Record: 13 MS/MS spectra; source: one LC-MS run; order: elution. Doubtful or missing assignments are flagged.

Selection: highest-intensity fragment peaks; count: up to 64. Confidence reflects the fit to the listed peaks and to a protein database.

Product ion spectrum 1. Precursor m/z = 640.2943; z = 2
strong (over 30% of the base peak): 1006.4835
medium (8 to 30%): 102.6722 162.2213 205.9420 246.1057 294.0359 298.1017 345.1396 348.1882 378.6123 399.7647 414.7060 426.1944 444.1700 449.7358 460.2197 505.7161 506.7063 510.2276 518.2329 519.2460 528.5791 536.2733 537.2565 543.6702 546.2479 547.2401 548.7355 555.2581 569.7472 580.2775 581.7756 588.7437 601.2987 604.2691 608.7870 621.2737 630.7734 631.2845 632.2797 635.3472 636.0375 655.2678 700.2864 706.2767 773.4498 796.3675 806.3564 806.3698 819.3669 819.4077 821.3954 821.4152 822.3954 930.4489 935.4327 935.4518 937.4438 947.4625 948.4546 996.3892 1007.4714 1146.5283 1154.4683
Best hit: (cam)-SEANDAVNSSTK, 0.35; alternatively another sequence or form, 0.65
Peaks accounted for: 1006.4835: y10 | 536.2733: y5 | 635.3472: y6 | 631.2845: precursor-H2O^2 | 935.4518: y9 | 821.3954: y8 | 519.2460: y5-NH3 | 246.1057: a2 | 345.1396: b3

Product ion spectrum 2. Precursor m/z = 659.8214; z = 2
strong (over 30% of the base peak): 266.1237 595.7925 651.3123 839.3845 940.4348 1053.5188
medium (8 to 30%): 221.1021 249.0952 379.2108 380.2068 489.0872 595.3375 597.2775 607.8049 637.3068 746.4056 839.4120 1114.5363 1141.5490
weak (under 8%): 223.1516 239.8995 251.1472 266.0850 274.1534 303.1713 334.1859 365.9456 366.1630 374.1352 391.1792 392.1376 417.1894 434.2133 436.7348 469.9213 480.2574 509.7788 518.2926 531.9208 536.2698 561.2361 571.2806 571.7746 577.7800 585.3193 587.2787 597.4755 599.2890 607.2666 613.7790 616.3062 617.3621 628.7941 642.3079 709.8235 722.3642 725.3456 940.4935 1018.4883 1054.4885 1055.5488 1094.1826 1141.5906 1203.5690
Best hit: (cam)-AHLTNQYMQR, 0.80; alternatively another sequence or form, 0.20
Peaks accounted for: 266.1237: b2 | 940.4348: y7 | 1053.5188: y8 | 595.7925: y9^2 | 839.3845: y6 | 651.3123: precursor-NH3^2 | 379.2108: b3 | 597.2775: y4 | 480.2574: b4 | 722.3642: b6 | 725.3456: y5 | 587.2787: y9-NH3^2 | 417.1894: y3-NH3

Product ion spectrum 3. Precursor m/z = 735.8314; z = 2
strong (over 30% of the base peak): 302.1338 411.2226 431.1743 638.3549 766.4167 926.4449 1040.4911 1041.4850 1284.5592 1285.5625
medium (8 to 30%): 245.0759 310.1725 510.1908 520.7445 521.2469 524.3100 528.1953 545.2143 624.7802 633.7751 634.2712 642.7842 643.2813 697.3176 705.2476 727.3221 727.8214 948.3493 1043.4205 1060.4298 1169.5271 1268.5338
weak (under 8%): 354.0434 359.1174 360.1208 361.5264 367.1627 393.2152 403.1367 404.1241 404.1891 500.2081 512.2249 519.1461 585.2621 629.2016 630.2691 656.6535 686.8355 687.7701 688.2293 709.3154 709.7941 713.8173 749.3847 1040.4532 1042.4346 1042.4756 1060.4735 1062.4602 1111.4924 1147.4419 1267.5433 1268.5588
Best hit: SVDENC(cam)QNITYK, 0.99
Monoisotopic mass: 1469.6457 Da
Residues the ladder does not order: S1-V2, Y11-K12
Peaks accounted for: 411.2226: y3 | 1285.5625: y10 isotope | 1284.5592: y10 | 638.3549: y5 | 926.4449: y7 | 431.1743: b4 | 766.4167: y6 | 302.1338: b3 | 1040.4911: y8 | 524.3100: y4 | 634.2712: y10-NH3^2 | 310.1725: y2 | 643.2813: y10^2 isotope | 642.7842: y10^2 | 705.2476: b6 | 633.7751: y10-H2O^2 | 727.8214: precursor-NH3^2 isotope | 545.2143: b5 | 1169.5271: y9 | 1060.4298: b9 | 245.0759: int. DE | 1043.4205: b9-NH3 | 727.3221: precursor-NH3^2 | 528.1953: b5-NH3 | 520.7445: y8^2 | 519.1461: int. DENC(cam) | 393.2152: y3-H2O | 585.2621: y9^2 | 1042.4346: b9-H2O | 1267.5433: y10-NH3 | 512.2249: y8-NH3^2 | 403.1367: int. NC(cam)Q | 404.1241: int. ENC(cam) | 688.2293: b6-NH3 | 749.3847: y6-NH3 | 359.1174: int. DEN

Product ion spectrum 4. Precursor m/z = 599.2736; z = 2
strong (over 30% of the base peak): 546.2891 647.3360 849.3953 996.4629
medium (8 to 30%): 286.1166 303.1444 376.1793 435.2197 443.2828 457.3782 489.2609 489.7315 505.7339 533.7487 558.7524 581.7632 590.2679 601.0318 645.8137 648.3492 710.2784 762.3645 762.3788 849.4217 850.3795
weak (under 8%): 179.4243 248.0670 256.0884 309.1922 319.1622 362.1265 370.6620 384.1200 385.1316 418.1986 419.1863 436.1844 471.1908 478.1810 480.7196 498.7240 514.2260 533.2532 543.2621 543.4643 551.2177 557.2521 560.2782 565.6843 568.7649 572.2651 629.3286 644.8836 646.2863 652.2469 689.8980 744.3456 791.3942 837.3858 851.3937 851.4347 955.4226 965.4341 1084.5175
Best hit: (cam)-GSFSDTGLGDGK, 0.70; alternatively another sequence or form, 0.30
Peaks accounted for: 996.4629: y10 | 849.3953: y9 | 647.3360: y7 | 546.2891: y6 | 376.1793: y4 | 762.3645: y8 | 590.2679: precursor-H2O^2 | 489.7315: y10-H2O^2 | 489.2609: y5 | 744.3456: y8-H2O | 629.3286: y7-H2O | 551.2177: b5 | 652.2469: b6 | 533.2532: y11-H2O^2 | 319.1622: y3 | 436.1844: b4

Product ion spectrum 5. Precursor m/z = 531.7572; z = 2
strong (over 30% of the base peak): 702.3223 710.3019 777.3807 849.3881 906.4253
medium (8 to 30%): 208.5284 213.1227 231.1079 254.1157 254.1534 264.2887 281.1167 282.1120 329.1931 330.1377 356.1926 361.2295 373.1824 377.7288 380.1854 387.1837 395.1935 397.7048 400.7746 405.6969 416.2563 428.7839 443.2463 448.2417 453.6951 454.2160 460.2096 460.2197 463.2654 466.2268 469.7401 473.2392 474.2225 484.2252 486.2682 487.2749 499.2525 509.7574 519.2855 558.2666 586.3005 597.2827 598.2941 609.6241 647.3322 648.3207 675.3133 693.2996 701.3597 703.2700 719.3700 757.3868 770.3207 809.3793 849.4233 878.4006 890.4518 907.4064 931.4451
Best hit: (cam)-VPVDEFDGK, 0.40; alternatively another sequence or form, 0.60
Peaks accounted for: 906.4253: y8 | 710.3019: y6 | 466.2268: y4 | 809.3793: y7 | 597.2827: b5 | 254.1534: b2

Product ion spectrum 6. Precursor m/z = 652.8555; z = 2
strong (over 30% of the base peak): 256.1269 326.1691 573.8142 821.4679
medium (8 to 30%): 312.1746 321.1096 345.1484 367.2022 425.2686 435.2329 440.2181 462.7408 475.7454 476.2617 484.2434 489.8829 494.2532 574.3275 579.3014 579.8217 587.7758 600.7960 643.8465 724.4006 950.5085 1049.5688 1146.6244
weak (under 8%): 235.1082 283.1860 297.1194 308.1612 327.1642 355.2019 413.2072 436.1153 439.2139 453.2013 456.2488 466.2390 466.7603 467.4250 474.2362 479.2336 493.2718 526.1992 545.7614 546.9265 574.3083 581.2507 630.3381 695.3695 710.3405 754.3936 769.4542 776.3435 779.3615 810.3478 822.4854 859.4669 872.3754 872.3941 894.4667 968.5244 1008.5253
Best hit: (cam)-TPVEPEVAIHR, 0.80; alternatively another sequence or form, 0.20
Peaks accounted for: 821.4679: y7 | 573.8142: y10^2 | 256.1269: b2 | 326.1691: int. PVE | 484.2434: b4 | 1049.5688: y9 | 312.1746: y2 | 1146.6244: y10 | 643.8465: precursor-H2O^2 | 950.5085: y8 | 425.2686: y3 | 724.4006: y6 | 466.7603: y8-H2O^2 | 355.2019: b3 | 710.3405: b6 | 456.2488: a4 | 308.1612: int. PVE-H2O

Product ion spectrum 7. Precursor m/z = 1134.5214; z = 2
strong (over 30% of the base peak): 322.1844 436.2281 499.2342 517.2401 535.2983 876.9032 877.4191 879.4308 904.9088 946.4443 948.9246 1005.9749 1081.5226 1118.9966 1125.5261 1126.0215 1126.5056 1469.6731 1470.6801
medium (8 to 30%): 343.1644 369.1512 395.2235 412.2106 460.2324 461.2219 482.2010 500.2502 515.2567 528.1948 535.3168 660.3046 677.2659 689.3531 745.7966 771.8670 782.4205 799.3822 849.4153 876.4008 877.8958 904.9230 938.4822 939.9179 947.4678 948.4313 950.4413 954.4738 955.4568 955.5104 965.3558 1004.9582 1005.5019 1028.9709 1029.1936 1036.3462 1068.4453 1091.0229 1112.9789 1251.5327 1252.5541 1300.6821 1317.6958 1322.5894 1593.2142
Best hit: (cam)-AMLSGPGQFAENETNEVNFR, 0.70; alternatively another sequence or form, 0.30
Peaks accounted for: 1126.0215: precursor-NH3^2 | 436.2281: y3 | 1125.5261: precursor-H2O^2 | 535.2983: y4 | 946.4443: b9 | 879.4308: y7 | 904.9088: y16^2 | 322.1844: y2 | 1470.6801: y12 isotope | 499.2342: b5-H2O | 517.2401: b5 | 876.9032: y15^2 isotope | 1469.6731: y12 | 948.9246: y17^2 isotope | 876.4008: y15^2 | 948.4313: y17^2 | 1004.9582: y18^2 | 939.9179: y17-NH3^2 | 799.3822: b8 | 1322.5894: y11

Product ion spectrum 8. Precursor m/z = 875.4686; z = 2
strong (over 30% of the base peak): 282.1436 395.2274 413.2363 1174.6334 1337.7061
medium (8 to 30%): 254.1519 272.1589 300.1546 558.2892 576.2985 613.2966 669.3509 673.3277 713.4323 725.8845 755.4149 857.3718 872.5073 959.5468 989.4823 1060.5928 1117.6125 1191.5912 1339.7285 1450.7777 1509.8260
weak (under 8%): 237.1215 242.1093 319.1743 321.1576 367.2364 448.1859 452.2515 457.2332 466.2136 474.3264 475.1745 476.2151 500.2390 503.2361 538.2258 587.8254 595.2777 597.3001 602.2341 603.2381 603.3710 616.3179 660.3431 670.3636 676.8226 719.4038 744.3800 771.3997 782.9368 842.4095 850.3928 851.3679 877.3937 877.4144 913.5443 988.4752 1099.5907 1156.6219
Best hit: (cam)-ELLYGGTSPTAETILK, 0.40; alternatively E(cam)LLYGGTSPTAETILK, 0.20; alternatively another sequence or form, 0.40
The peaks do not settle the modification site.
Peaks accounted for, assuming the first: 395.2274: b3-H2O | 1174.6334: y12 | 282.1436: b2-H2O | 1337.7061: y13 | 413.2363: b3 | 959.5468: y9 | 872.5073: y8 | 558.2892: b4-H2O | 1117.6125: y11 | 300.1546: b2 | 1060.5928: y10 | 669.3509: y13^2 | 576.2985: b4 | 725.8845: y14^2 | 272.1589: a2 | 1450.7777: y14 | 603.3710: y5 | 474.3264: y4 | 660.3431: y13-H2O^2 | 1156.6219: y12-H2O | 1099.5907: y11-H2O | 587.8254: y12^2

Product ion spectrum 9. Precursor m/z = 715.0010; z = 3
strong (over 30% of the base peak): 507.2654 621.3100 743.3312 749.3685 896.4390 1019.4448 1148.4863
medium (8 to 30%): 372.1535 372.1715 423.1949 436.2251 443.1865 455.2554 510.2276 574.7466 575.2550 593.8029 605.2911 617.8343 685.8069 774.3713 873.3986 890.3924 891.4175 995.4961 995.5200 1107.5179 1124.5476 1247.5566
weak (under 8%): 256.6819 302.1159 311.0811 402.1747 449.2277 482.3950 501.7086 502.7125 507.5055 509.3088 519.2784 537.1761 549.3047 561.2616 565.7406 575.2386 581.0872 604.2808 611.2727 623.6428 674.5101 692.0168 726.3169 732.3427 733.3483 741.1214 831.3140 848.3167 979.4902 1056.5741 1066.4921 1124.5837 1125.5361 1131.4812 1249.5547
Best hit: (cam)-DKNEQAFEEVFQNANFR, 0.20; alternatively D(cam)KNEQAFEEVFQNANFR, 0.15; alternatively DKNE(cam)QAFEEVFQNANFR, 0.10; alternatively DK(cam)NEQAFEEVFQNANFR, 0.05; alternatively another sequence or form, 0.50
The peaks do not settle the modification site.
Peaks accounted for, assuming the first: 896.4390: y7 | 621.3100: y5 | 749.3685: y6 | 743.3312: b6 | 1148.4863: b9 | 507.2654: y4 | 1019.4448: b8 | 510.2276: b8^2 | 1124.5476: y9 | 890.3924: b7 | 1247.5566: b10 | 436.2251: y3 | 372.1715: b6^2 | 995.4961: y8 | 372.1535: int. NEQ | 574.7466: b9^2 | 443.1865: int. NEQA | 1107.5179: y9-NH3 | 604.2808: y5-NH3 | 732.3427: y6-NH3 | 501.7086: b8-NH3^2 | 565.7406: b9-H2O^2

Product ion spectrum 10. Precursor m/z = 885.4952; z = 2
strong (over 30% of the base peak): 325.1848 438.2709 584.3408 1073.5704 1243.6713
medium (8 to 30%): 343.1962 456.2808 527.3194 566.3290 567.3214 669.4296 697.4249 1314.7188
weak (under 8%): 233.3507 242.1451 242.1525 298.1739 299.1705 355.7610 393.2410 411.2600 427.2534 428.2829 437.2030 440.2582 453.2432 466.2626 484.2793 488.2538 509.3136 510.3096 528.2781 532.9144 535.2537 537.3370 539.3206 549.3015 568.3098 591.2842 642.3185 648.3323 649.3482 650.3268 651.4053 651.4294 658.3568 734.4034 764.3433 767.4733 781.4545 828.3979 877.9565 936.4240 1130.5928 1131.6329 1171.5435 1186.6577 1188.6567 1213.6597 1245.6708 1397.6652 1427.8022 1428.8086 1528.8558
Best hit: (cam)-AITIAGIPQSIIEC(cam)VK, 0.75; alternatively another sequence or form, 0.25
Peaks accounted for: 1073.5704: y9 | 584.3408: b6 | 438.2709: b4-H2O | 325.1848: b3-H2O | 1243.6713: y11 | 527.3194: b5 | 343.1962: b3 | 1314.7188: y12 | 456.2808: b4 | 697.4249: b7 | 566.3290: b6-H2O | 669.4296: a7 | 648.3323: y5 | 535.2537: y4 | 1528.8558: y14 | 509.3136: b5-H2O | 1428.8086: y13 isotope | 649.3482: y12-NH3^2 | 1186.6577: y10 | 1427.8022: y13 | 539.3206: int. PQSII | 242.1525: b2 | 528.2781: y9-H2O^2

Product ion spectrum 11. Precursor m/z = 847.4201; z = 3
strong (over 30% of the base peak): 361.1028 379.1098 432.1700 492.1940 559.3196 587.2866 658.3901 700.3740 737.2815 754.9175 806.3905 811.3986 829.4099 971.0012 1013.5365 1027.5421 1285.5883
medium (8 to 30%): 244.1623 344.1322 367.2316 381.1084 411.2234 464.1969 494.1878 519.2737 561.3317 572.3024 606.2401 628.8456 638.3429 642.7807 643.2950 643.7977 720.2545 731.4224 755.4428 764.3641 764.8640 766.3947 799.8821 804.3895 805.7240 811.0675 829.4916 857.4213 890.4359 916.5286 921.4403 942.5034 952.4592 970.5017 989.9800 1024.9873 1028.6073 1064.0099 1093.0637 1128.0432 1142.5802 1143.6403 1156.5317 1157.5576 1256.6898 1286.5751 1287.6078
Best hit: (cam)-IREYFGEFGEIEAIELPMDPK, 0.30; alternatively IREYFGE(cam)FGEIEAIELPMDPK, 0.10; alternatively IRE(cam)YFGEFGEIEAIELPMDPK, 0.05; alternatively another sequence or form, 0.55
The peaks do not settle the modification site.
Peaks accounted for, assuming the first: 587.2866: y5 | 811.3986: y7-H2O | 700.3740: y6 | 829.4099: y7 | 1013.5365: y9 | 806.3905: b6-NH3 | 1285.5883: b10 | 1142.5802: y10 | 643.7977: b10^2 isotope | 952.4592: b7 | 942.5034: y8 | 643.2950: b10^2 | 764.8640: b12^2 isotope | 766.3947: b5 | 764.3641: b12^2 | 799.8821: b13^2 | 1156.5317: b9 | 244.1623: y2

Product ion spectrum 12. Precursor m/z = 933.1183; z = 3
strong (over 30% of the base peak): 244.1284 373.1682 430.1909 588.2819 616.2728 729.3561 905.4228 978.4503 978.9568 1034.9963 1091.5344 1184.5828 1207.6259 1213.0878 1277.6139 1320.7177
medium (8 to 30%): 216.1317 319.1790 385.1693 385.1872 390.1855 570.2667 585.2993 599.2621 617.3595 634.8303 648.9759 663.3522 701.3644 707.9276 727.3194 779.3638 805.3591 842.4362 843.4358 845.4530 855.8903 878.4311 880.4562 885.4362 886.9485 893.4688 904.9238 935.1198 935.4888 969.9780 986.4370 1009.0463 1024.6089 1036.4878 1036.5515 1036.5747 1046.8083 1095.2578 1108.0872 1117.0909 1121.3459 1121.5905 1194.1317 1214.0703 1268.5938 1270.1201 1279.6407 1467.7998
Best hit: (cam)-SVEGWILFVTGVHEEATEEDIHDK, 0.40; alternatively another sequence or form, 0.60
Peaks accounted for: 1277.6139: y22^2 | 1034.9963: y18^2 | 1091.5344: y19^2 | 616.2728: b5 | 1213.0878: y21^2 | 978.9568: y17^2 isotope | 430.1909: b4 | 729.3561: b6 | 373.1682: b3 | 244.1284: b2 | 978.4503: y17^2 | 1184.5828: y20^2 | 216.1317: a2 | 904.9238: y16^2 | 701.3644: a6 | 986.4370: y8 | 842.4362: b7 | 1268.5938: b22^2

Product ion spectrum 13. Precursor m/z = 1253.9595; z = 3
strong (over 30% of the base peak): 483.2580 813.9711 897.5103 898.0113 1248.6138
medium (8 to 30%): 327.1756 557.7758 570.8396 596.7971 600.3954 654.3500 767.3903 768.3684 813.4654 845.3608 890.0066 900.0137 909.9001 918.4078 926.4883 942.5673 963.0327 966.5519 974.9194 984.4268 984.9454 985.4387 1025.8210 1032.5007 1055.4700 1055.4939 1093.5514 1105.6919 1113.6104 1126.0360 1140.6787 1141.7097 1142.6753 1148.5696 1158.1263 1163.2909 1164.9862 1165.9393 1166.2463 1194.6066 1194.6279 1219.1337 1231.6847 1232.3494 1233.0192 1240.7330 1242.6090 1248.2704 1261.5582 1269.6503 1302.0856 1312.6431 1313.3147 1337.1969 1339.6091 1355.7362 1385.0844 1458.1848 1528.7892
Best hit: none found

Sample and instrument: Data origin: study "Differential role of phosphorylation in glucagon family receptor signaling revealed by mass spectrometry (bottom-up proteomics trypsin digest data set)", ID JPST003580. Species of origin: Homo sapiens. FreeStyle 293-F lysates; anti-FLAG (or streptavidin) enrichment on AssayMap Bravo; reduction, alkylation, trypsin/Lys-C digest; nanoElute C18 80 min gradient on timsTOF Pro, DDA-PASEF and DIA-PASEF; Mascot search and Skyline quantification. Conditions of this sample: strain: FreeStyle 293-F; material: cells; treatment: biotinylated GCGR antagonist; dose: 1 µM; time: 10 min. The proteins were cleaved with trypsin.